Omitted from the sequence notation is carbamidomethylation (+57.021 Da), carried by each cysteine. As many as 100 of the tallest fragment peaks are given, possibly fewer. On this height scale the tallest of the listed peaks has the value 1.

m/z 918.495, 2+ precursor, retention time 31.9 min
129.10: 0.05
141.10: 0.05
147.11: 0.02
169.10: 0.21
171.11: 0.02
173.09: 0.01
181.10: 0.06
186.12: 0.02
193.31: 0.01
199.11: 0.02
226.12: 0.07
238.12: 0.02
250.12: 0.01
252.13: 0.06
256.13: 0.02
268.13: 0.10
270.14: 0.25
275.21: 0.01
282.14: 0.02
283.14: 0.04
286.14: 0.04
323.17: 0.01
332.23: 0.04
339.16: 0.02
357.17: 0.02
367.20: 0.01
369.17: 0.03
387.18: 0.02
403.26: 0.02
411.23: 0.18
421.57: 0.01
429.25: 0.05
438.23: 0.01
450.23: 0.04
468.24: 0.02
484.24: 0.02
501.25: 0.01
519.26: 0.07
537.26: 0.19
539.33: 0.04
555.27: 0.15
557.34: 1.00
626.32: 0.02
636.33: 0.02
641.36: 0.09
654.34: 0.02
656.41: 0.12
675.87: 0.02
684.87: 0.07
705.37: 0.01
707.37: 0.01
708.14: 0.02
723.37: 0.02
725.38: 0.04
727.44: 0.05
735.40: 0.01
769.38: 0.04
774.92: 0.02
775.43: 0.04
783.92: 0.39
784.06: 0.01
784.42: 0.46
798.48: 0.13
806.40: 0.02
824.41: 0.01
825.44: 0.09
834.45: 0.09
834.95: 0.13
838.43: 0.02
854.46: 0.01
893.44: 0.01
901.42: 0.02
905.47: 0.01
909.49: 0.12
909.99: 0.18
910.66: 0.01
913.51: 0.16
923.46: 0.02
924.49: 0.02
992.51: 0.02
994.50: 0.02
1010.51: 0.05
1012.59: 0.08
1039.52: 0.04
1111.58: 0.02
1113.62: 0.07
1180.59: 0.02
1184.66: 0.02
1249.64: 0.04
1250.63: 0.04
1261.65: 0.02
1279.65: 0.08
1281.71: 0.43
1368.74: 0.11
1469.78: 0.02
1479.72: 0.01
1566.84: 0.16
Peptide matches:
1. PATPTSPATVDAAVPGAGKK, 0.99
PTMs: none
Elemental formula: C80H134N22O27
Calculated monoisotopic mass: 1834.9789 Da
Bonds covered: 17 of 19
Source protein: Phostensin (PPP1R18, Q6NYC8)
Position in protein: 485-504
Taxon: Homo sapiens
Measured neutral mass: 1834.975 Da
What each peak is:
129.10: y1-H2O
141.10: a2
147.11: y1
169.10: b2
171.11: internal-AV
173.09: internal-AT
181.10: internal-TP-H2O
186.12: internal-GK
199.11: internal-TP
226.12: internal-PGA
238.12: internal-SPA-H2O
252.13: b3-H2O
256.13: internal-SPA
268.13: internal-PTS-H2O
270.14: b3
275.21: y2
283.14: internal-PGAG
286.14: internal-PTS
332.23: y3
357.17: internal-TSPA
367.20: b4
387.18: internal-TPTS
403.26: y4
411.23: internal-PGAGK
450.23: b5-H2O
468.24: b5
484.24: internal-PATVD
537.26: b6-H2O
555.27: b6
557.34: y6
641.36: y14++
656.41: y7
675.87: y15-H2O++
684.87: y15++
723.37: b8
727.44: y8
735.40: y16++
774.92: y17-H2O++
783.92: y17++
784.42: y17++ isotope
798.48: y9
806.40: b9-H2O
824.41: b9
825.44: y18-H2O++
834.45: y18++
834.95: y18++ isotope
905.47: b10-H2O
909.49: precursor-H2O++
909.99: precursor-NH3++
913.51: y10
1012.59: y11
1113.62: y12
1180.59: b13
1184.66: y13
1261.65: b14-H2O
1279.65: b14
1281.71: y14
1368.74: y15
1469.78: y16
1566.84: y17

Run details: Biological source: Homo sapiens. Fragmentation | HCD.